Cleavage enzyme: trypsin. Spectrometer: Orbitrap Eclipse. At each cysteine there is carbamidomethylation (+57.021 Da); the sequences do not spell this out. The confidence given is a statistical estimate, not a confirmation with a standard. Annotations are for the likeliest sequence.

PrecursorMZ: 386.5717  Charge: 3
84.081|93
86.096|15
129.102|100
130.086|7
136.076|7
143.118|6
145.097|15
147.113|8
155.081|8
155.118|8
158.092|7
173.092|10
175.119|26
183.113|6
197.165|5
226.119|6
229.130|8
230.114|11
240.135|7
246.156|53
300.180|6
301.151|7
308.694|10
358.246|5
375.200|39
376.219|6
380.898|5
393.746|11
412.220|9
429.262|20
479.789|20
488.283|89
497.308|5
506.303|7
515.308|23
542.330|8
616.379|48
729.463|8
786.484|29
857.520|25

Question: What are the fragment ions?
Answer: 175.119 is y1 | 246.156 is y2 | 375.200 is y3 | 488.283 is y4 | 616.379 is y5 | 308.694 is y5++ | 729.463 is y6 | 786.484 is y7 | 393.746 is y7++ | 857.520 is y8 | 429.262 is y8++ | 479.789 is y9++ | 515.308 is y10++ | 542.330 is b6 | 158.092 is y1-NH3 | 229.130 is y2-NH3 | 300.180 is y5-NH3++ | 506.303 is y10-H2O++ | 183.113 is b2-NH3 | 412.220 is b5-NH3 | 380.898 is precursor-NH3+++ | 145.097 is internal-AT-CO | 155.081 is internal-AT-H2O | 173.092 is internal-AT | 230.114 is internal-TAG | 301.151 is internal-ATAG | 84.081 is imm K-NH3 | 86.096 is imm L/I

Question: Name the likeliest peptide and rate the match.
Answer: KATAGLKLEAR
ID confidence: 99%

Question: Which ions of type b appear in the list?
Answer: b6.

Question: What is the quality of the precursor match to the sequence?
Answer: The expected m/z is 386.5715, making the error +0.4 ppm.

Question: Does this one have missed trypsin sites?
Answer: 2: after K1 and K7.

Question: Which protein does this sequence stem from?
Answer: Photosystem I reaction center subunit psaK, chloroplastic (KIW84_061056, A0A9D5A3M0, Pisum sativum), residues 79 to 89.